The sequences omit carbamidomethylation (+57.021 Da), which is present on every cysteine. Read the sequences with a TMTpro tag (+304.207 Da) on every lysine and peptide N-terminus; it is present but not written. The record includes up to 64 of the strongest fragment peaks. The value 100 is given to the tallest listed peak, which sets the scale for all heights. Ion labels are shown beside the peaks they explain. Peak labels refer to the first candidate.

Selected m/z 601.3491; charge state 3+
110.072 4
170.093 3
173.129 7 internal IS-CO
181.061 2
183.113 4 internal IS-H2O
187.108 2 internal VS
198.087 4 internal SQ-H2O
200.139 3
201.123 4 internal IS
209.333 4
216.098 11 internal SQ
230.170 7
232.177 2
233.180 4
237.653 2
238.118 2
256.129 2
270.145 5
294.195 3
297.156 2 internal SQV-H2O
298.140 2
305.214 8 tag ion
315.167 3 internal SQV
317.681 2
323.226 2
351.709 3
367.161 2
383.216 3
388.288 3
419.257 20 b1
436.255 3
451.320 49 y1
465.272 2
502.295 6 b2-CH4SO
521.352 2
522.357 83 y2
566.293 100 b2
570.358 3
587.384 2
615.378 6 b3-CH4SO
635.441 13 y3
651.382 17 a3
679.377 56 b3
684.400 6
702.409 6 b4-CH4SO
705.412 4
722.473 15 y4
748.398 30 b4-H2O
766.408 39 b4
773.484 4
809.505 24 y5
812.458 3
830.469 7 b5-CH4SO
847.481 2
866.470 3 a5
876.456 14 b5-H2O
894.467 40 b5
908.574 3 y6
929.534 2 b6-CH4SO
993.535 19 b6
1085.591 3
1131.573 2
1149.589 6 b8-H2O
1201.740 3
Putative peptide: NM[+15.9949]ISQVSSLAK
Confidence: 99%
Lower-ranked matches: none
Mods: oxidation on M2
Molecular formula: C65[13C]14H138N16[15N]4O24S
Theoretical neutral mass: 1801.0265 Da
Error: -0.6 ppm
Matched intensity: 86%
Bond coverage: 10 of 10
From protein: Titin (TTN, A0A9F5I8Y1)
Protein positions: 32106-32116
Neutral mass: 1801.025 Da

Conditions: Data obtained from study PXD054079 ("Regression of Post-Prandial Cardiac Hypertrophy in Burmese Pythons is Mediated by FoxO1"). The sample was obtained from Python bivittatus. Sample conditions: material: heart ventricle tissue; mixed: pooled feeding timepoints (TMT multiplex). Protein cleavage by trypsin. The experiment used Q Exactive HF-X as its mass spectrometer. Fragments with a clear isotope pattern were recalculated as singly charged ions.